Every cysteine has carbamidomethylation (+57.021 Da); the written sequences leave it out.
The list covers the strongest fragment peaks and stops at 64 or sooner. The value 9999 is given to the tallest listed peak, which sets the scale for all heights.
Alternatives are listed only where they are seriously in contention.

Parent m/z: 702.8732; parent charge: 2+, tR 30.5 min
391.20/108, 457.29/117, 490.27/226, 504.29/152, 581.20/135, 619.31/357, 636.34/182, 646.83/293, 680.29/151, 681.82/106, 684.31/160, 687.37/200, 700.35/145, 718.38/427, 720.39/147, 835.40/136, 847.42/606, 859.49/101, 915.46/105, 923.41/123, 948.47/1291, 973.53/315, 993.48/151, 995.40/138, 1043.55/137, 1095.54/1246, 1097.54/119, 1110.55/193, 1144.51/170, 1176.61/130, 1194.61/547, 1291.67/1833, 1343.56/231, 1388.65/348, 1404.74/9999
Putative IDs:
1. LPVFTEVEVSRE (prob. 0.99)
Modified residues: none
Molecular formula: C63H101N15O21
Error: +1.6 ppm
Backbone bonds with an ion: 9 of 11
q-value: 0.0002
Termini: one end was not made by the enzyme
Marked peaks: 391.20 (y3+); 457.29 (b4+); 490.27 (y4+); 619.31 (y5+); 687.37 (b6+); 718.38 (y6+); 847.42 (y7+); 948.47 (y8+); 1095.54 (y9+); 1194.61 (y10+); 1291.67 (y11+)

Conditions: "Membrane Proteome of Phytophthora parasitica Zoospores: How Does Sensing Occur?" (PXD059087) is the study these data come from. The sample was taken from Phytophthora nicotianae. Digestion enzyme: trypsin. Instrument: timsTOF Pro.